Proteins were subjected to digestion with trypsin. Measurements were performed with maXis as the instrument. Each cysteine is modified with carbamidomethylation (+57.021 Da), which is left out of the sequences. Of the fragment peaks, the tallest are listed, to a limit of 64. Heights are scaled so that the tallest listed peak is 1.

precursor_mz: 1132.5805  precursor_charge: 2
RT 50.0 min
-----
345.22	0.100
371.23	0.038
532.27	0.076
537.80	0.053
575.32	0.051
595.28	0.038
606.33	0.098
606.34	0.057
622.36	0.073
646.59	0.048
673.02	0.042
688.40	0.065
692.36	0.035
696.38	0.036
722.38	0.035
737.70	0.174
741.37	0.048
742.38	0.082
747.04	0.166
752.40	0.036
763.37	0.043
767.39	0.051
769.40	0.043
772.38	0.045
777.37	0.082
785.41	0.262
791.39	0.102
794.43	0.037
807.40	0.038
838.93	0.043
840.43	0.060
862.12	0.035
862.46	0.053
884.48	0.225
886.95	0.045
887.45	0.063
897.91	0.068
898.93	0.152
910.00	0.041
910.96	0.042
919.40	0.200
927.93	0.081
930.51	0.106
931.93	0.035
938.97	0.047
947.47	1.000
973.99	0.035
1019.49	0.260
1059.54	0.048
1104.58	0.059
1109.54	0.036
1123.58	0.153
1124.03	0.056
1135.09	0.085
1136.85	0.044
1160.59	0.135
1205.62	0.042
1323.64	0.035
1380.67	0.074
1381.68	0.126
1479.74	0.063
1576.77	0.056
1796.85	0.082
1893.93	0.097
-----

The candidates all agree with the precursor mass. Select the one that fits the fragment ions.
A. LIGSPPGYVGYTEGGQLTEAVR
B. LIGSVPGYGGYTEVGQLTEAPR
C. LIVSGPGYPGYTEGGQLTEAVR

Answer: A

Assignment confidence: high, 99%
Ion assignments:
y3 345.22
y5 575.32
y6 688.40
y9 930.51
y10 1059.54
y11 1160.59
y12 1323.64
y13 1380.67
y14 1479.74
y17 1796.85
y17(2+) 898.93
y18 1893.93
y18(2+) 947.47
y20(2+) 1019.49
b4 371.23
b7 622.36
b8 785.41
b9 884.48
b11 1104.58
b12 1205.62
b16 1576.77
y18-17(2+) 938.97
b8-18 767.39
prec-18(2+) 1123.58